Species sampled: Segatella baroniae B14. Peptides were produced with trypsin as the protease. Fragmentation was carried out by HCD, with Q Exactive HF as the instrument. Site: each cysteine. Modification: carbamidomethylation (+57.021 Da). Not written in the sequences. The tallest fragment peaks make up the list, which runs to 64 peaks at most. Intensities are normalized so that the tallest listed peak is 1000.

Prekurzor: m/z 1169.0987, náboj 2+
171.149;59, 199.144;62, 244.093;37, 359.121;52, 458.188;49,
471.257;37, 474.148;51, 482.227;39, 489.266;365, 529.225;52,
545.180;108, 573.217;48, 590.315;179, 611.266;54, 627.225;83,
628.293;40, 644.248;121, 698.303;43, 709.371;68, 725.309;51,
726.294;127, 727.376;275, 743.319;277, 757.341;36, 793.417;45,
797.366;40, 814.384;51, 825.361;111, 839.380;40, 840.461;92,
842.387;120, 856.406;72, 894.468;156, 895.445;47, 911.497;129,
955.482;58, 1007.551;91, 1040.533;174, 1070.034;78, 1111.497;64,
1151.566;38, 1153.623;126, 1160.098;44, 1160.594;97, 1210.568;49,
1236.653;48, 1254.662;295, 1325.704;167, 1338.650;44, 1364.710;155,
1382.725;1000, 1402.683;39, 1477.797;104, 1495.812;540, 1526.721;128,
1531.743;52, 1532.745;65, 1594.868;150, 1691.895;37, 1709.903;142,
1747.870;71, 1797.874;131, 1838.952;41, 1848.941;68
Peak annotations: 171.15 is a2, 199.14 is b2, 244.09 is int(NE), 359.12 is int(DNE), 458.19 is int(NEDV), 471.26 is y5-H2O, 474.15 is int(DNED), 482.23 is b5-NH3, 489.27 is y5, 590.32 is y6, 611.27 is b6-NH3, 628.29 is b6, 709.37 is y7-H2O, 725.31 is b7-H2O, 726.29 is b7-NH3, 727.38 is y7, 743.32 is b7, 825.36 is b8-NH3, 840.46 is y8, 842.39 is b8, 894.47 is y9-NH3, 911.50 is y9, 955.48 is b9, 1040.53 is y10, 1070.03 is y21(2+), 1153.62 is y11, 1160.10 is parent-H2O(2+), 1160.59 is parent-NH3(2+), 1236.65 is y12-H2O, 1254.66 is y12, 1325.70 is y13, 1364.71 is y14-H2O, 1382.73 is y14, 1477.80 is y15-H2O, 1495.81 is y15, 1594.87 is y16, 1691.90 is y17-H2O, 1709.90 is y17, 1747.87 is b17, 1838.95 is y18, 1848.94 is b18
Possible identities:
* VVADNEDVIGATIEAIHTPSGTK (confidence 0.99)
Modifications: none
Formula: C100H165N27O37
Theoretical neutral mass: 2336.1860 Da
Error: -1.3 ppm
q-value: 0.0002
Protein: OmpA-related protein (PBR_2166, D8DWT8)
Protein positions: 32-54
Species: Segatella baroniae
Measured neutral mass: 2336.183 Da